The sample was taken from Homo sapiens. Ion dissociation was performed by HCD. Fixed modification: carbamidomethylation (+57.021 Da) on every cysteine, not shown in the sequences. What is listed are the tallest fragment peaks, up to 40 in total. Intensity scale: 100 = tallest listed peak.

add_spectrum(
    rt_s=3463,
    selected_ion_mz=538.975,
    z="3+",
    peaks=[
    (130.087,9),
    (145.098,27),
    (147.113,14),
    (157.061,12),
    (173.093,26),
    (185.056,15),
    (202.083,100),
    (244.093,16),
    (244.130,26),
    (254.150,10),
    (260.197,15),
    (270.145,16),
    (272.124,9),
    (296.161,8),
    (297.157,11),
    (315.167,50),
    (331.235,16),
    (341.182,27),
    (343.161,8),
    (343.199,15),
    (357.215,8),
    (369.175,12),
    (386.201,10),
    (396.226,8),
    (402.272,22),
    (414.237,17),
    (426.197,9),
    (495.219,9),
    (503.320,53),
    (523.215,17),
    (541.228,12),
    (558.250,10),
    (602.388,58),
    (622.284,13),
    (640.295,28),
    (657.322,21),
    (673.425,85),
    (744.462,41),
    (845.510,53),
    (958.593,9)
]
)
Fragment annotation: [(147.11, "y1"), (260.20, "y2"), (331.24, "y3"), (402.27, "y4"), (503.32, "y5"), (602.39, "y6"), (673.43, "y7"), (744.46, "y8"), (845.51, "y9"), (958.59, "y10"), (202.08, "b2"), (315.17, "b3"), (386.20, "b4"), (558.25, "b6"), (657.32, "b7"), (130.09, "y1-NH3"), (185.06, "b2-NH3"), (297.16, "b3-H2O"), (369.18, "b4-NH3"), (426.20, "b5-NH3"), (541.23, "b6-NH3"), (640.30, "b7-NH3"), (145.10, "internal TA-CO"), (173.09, "internal TA"), (244.09, "internal AGD"), (244.13, "internal TAA"), (272.12, "internal GDV"), (343.16, "internal AGDV"), (343.20, "internal TAAV"), (357.22, "internal ITAA")]
Sequence: SNLAGDVITAAVTAAIK
Confidence: almost certain, 99%
Cleavages seen: 14 of 16; Source protein: Reticulophagy regulator 1 (RETREG1, Q9H6L5); Order not fixed by the main ion series: S1-N2, G5-D6